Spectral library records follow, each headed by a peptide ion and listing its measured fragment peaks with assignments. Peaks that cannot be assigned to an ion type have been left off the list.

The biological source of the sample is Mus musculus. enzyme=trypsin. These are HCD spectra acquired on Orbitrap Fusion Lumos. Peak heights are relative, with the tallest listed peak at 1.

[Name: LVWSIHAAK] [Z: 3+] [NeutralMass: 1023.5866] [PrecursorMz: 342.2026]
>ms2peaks
mz 110.071, I 0.34, label imm H
mz 129.102, I 0.28, label y(1)-H2O
mz 130.087, I 0.21, label y(1)-NH3
mz 147.113, I 0.16, label y(1)
mz 159.092, I 1.00, label imm W
mz 181.108, I 0.05, label int HA-CO
mz 185.164, I 0.80, label a(2)
mz 209.103, I 0.26, label int HA
mz 213.159, I 0.09, label b(2)
mz 218.149, I 0.09, label y(2)
mz 251.150, I 0.07, label int IH
mz 258.160, I 0.13, label int VW-CO
mz 274.119, I 0.05, label int WS
mz 280.140, I 0.09, label int HAA
mz 286.154, I 0.04, label int VW
mz 289.187, I 0.20, label y(3)
mz 320.173, I 0.11, label int SIH-H2O
mz 322.188, I 0.07, label int IHA
mz 338.183, I 0.33, label int SIH
mz 381.225, I 0.04, label b(3)-H2O
mz 393.224, I 0.04, label int IHAA
mz 398.210, I 0.26, label y(7)-NH3(2+)
mz 408.235, I 0.06, label y(4)-H2O
mz 409.218, I 0.30, label y(4)-NH3
mz 426.244, I 0.33, label y(4)
mz 524.262, I 0.03, label int WSIH
mz 539.329, I 0.11, label y(5)
mz 626.363, I 0.49, label y(6)
mz 812.437, I 0.08, label y(7)
Conf.: 99%